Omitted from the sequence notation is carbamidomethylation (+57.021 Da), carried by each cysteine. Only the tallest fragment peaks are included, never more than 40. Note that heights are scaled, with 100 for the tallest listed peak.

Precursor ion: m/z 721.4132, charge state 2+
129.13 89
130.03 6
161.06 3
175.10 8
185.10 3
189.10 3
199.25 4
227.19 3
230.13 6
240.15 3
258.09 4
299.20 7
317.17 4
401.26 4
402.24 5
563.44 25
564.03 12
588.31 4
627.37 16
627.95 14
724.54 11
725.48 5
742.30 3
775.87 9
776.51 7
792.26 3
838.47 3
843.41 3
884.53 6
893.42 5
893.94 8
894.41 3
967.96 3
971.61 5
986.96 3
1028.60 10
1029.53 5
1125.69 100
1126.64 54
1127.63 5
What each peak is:
175.10: y1 +R
401.26: y3 +LI
627.37: y5 +II
724.54: y6 +P
884.53: y7 +C
971.61: y8 +S
1028.60: y9 +G
1125.69: y10 +P
563.44: y10^2
189.10: b2 +ST
317.17: b3 +K
299.20: b3-H2O
161.06: a2
725.48: y6 isotope
1029.53: y9 isotope
1126.64: y10 isotope
Best candidate: STKPGSCPIILIR
Confidence in the match: confident
Precursor error: -0.3 ppm | Intensity explained: 56% | Bonds covered: 9 of 12 | Taxon: Homo sapiens | Peptide ends: one end was not made by the enzyme | Stretches of unproven order: S1-T2

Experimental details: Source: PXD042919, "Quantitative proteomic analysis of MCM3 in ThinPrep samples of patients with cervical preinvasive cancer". The biological material was derived from Homo sapiens. Conditions of this sample: material: cervical cytology cells (ThinPrep liquid-based sample); method: Orbitrap Fusion, DDA. Proteins were digested with trypsin. Fragments were measured at unit resolution, so match them within 0.5 m/z.